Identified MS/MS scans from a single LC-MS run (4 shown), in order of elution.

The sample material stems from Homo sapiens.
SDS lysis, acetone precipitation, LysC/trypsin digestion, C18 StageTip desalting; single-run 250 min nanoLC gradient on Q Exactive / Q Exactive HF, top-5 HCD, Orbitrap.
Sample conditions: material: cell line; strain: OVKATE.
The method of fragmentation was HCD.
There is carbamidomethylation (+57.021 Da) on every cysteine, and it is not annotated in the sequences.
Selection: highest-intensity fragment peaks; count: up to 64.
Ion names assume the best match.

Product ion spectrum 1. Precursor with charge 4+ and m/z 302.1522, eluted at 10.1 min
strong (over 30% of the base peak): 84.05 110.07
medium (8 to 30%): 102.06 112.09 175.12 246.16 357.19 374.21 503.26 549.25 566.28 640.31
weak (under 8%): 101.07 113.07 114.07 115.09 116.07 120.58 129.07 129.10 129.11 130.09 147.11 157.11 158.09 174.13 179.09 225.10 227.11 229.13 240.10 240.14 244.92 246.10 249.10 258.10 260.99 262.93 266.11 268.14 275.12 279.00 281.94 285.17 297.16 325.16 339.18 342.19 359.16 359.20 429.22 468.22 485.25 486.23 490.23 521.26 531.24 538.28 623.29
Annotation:
  175.12 y1 +R
  246.16 y2 +A
  374.21 y3 +Q
  503.26 y4 +E
  640.31 y5 +H
  285.17 b2 +RQ
  342.19 b3 +G
  429.22 b4 +S
  566.28 b5 +H
  157.11 y1-H2O
  158.09 y1-NH3
  229.13 y2-NH3
  357.19 y3-NH3
  485.25 y4-H2O
  486.23 y4-NH3
  623.29 y5-NH3
  268.14 b2-NH3
  325.16 b3-NH3
  549.25 b5-NH3
  129.11 a1
  538.28 a5
  225.10 SH internal
  275.12 HH internal
  84.05 imm. E-H2O
  101.07 imm. Q
  102.06 imm. E
  110.07 imm. H
  112.09 imm. R-NH3
Interpretation: RQGSHHEQAR
Estimated probability: 99%
Explained intensity: 85%; Taxon: Homo sapiens; Observed mass: 1204.580 Da

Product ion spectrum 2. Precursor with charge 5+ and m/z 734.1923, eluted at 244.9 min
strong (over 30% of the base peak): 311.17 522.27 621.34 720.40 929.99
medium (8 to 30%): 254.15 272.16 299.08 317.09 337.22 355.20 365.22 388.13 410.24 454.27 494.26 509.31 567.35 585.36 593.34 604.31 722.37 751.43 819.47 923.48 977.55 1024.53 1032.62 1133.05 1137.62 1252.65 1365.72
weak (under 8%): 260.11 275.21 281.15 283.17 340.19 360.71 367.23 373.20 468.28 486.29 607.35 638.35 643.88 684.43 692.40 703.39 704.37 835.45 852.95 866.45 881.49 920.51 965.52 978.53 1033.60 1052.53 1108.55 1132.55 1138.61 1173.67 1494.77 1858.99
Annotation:
  275.21 y2 +KK
  509.31 y4 +SF
  638.35 y5 +E
  751.43 y6 +L
  866.45 y7 +D
  923.48 y8 +G
  1024.53 y9 +T
  1137.62 y10 +L
  1252.65 y11 +D
  1365.72 y12 +L
  1494.77 y13 +E
  852.95 y15 2+ +PL
  1858.99 y17 +PG
  929.99 y17 2+
  965.52 y18 2+ +A
  1052.53 y20 2+ +SS
  1132.55 y21 2+ +C
  311.17 b3 +PNV
  522.27 b5 +PN
  621.34 b6 +V
  720.40 b7 +V
  819.47 b8 +V
  920.51 b9 +T
  977.55 b10 +G
  604.31 b6-NH3
  703.39 b7-NH3
  1173.67 b12-H2O
  283.17 a3
  593.34 a6
  692.40 a7
  254.15 TGL-H2O internal
  260.11 VC internal
  272.16 TGL internal
  340.19 PLE internal
  365.22 PGPL internal
  410.24 VPNV internal
  494.26 PGPLE internal
  607.35 PGPLEL internal
  1133.05 y21 2+ isotope
Interpretation: PNVPNVVVTGLTLVCSSAPGPLELDLTGDLESFKK
Estimated probability: 99%
Explained intensity: 77%; Taxon: Homo sapiens; Observed mass: 3665.925 Da

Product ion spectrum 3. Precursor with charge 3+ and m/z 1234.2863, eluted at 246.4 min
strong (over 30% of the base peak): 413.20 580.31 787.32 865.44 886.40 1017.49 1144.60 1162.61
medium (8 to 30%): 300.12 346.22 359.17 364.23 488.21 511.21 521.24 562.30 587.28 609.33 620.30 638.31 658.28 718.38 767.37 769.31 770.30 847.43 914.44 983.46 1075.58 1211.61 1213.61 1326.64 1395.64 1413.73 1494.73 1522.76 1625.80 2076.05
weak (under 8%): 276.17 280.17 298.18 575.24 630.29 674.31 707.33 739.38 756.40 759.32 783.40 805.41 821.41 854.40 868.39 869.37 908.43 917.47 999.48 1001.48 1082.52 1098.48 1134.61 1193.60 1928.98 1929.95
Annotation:
  718.38 y6
  805.41 y7 +S
  1017.49 y9 +PD
  1213.61 y11 +PV
  1625.80 y15
  364.23 b3 +HLL
  580.31 b5 +SE
  865.44 b8 +PST
  1075.58 b10 +PL
  1162.61 b11 +S
  1413.73 b14 +PPG
  1928.98 b19
  2076.05 b20 +F
  999.48 y9-H2O
  346.22 b3-H2O
  562.30 b5-H2O
  847.43 b8-H2O
  1144.60 b11-H2O
  1134.61 a11
  280.17 PLS-H2O internal
  298.18 PLS internal
  300.12 PDS internal
  359.17 PNF internal
  413.20 PSLD internal
  488.21 PNFE internal
  511.21 PDSPN internal
  521.24 PPGPGD internal
  587.28 PNFEV internal
  609.33 PSLDPV internal
  658.28 PDSPNF internal
Interpretation: HLLSEPSTPLSPPGPGDVFFPSLDPVPDSPNFEVI
Estimated probability: 90%
Explained intensity: 61%; Taxon: Homo sapiens; Observed mass: 3699.837 Da

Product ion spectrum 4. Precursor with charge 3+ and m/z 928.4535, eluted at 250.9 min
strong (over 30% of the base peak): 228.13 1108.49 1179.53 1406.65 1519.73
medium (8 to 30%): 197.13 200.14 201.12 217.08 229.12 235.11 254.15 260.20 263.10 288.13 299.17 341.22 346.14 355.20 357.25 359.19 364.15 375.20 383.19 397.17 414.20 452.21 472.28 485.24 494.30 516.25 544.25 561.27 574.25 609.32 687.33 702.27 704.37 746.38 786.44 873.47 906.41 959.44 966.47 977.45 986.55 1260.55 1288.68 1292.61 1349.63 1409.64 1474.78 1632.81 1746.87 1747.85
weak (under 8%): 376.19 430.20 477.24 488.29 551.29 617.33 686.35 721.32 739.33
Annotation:
  260.20 y2 +LK
  494.30 y4 +SF
  609.32 y5 +D
  746.38 y6 +H
  906.41 y7 +C
  977.45 y8 +A
  1108.49 y9 +M
  1179.53 y10 +A
  1292.61 y11 +L
  1349.63 y12 +G
  1406.65 y13 +G
  1519.73 y14 +I
  1746.87 y16 +NL
  299.17 b3 +GQL
  414.20 b4 +D
  561.27 b5 +F
  959.44 y8-H2O
  397.17 b4-NH3
  201.12 LD-CO internal
  229.12 LD internal
  235.11 FS internal
  263.10 DF internal
  341.22 LNL internal
  346.14 FSE-H2O internal
  364.15 FSE internal
  375.20 FLN internal
  477.24 SEFL internal
  488.29 FLNL internal
Interpretation: GQLDFSEFLNLIGGLAMACHDSFLK
Estimated probability: 99%
Explained intensity: 57%; Taxon: Homo sapiens; Observed mass: 2782.339 Da
Another precursor seems to contribute: NLSDLIDLVPSLCEDLLSSVDQPLK (3+), giving b2 228.13, y3 357.25, b4 430.20, y8 873.47, y9 986.55